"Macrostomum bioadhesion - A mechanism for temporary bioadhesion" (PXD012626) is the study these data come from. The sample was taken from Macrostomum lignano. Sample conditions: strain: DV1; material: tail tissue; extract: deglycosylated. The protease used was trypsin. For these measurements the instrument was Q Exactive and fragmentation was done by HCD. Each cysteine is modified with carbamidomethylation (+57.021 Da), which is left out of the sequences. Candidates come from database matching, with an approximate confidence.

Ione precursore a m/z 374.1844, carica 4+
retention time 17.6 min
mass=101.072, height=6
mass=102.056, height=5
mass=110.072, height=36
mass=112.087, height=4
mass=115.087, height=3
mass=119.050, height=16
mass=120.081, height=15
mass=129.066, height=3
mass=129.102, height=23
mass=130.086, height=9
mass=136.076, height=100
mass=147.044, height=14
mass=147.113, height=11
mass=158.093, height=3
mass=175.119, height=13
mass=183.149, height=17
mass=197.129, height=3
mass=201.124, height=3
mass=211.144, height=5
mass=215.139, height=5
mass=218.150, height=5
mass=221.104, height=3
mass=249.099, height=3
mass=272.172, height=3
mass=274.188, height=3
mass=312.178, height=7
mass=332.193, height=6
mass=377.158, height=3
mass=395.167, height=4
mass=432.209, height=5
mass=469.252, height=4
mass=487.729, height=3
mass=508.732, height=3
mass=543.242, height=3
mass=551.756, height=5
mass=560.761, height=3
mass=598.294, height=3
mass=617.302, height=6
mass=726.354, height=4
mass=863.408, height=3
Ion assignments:
y1	147.113
y2	218.150
y3	332.193
y4	469.252
y5	598.294
y6	726.354
y7	863.408
y7²⁺	432.209
y9²⁺	560.761
y10²⁺	617.302
y1-H2O	129.102
y1-NH3	130.086
y2-NH3	201.124
y8-NH3²⁺	487.729
y9-H2O²⁺	551.756
internal PL-CO	183.149
internal PL	211.144
internal EQH-H2O	377.158
internal EQH	395.167
immonium Q	101.072
immonium E	102.056
immonium H	110.072
immonium Y	136.076
Peptide candidates:
1. YPLEQHQEHNAK | near certain, 99%
Modifications: none; Calculated mass: 1492.7059 Da; Mass error: +1.7 ppm; Explained intensity: 72%; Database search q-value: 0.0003; Neutral mass: 1492.708 Da